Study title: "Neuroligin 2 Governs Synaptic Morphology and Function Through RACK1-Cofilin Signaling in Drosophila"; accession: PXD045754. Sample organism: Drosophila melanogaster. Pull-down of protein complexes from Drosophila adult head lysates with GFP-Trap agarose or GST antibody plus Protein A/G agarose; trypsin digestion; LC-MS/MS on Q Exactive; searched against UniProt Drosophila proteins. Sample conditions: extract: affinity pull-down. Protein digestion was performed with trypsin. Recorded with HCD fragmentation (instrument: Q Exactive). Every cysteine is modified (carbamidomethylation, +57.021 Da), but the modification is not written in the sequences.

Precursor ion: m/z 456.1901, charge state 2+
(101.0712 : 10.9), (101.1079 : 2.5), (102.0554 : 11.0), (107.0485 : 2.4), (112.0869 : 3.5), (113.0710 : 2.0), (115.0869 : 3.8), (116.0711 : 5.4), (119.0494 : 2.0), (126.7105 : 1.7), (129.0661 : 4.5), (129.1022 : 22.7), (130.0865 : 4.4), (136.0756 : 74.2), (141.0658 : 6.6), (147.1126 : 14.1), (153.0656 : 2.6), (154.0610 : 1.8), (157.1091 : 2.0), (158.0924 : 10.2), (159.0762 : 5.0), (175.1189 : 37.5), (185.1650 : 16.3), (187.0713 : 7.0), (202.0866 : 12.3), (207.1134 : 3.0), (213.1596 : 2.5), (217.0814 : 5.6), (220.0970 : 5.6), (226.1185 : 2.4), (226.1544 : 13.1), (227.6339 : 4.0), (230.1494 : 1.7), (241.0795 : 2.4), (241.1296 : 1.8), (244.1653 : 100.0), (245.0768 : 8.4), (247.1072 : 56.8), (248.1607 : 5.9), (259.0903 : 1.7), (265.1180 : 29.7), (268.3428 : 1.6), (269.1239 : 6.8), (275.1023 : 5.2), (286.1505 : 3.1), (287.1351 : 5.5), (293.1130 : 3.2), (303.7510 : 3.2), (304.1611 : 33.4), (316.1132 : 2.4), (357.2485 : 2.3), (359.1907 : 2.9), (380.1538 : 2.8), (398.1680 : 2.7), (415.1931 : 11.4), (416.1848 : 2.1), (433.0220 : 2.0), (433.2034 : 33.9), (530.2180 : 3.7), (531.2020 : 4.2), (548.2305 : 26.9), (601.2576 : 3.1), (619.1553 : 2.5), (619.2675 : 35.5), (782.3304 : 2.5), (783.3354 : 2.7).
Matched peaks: 102.0554: a1, 112.0869: imm R-NH3, 136.0756: imm Y, 157.1091: y1-H2O, 158.0924: y1-NH3, 159.0762: internal-AD-CO, 175.1189: y1, 187.0713: internal-AD, 217.0814: internal-DE-CO, 241.0795: internal-EE-H2O, 245.0768: internal-DE, 259.0903: internal-EE, 265.1180: a2, 275.1023: b2-H2O, 286.1505: y2-H2O, 287.1351: y2-NH3, 293.1130: b2, 304.1611: y2, 316.1132: internal-ADE, 415.1931: y3-H2O, 433.2034: y3, 530.2180: y4-H2O, 531.2020: y4-NH3, 548.2305: y4, 601.2576: y5-H2O, 619.2675: y5, 782.3304: y6
Shortlist:
1. EYADEER (firm, 99%)
PTMs: none
Elemental formula: C37H54N10O17
Calculated monoisotopic mass: 910.3668 Da
From protein: Heat shock protein 75 kDa, mitochondrial (Trap1, A1Z6L9)
Residues: 251-257
Precursor neutral mass: 910.366 Da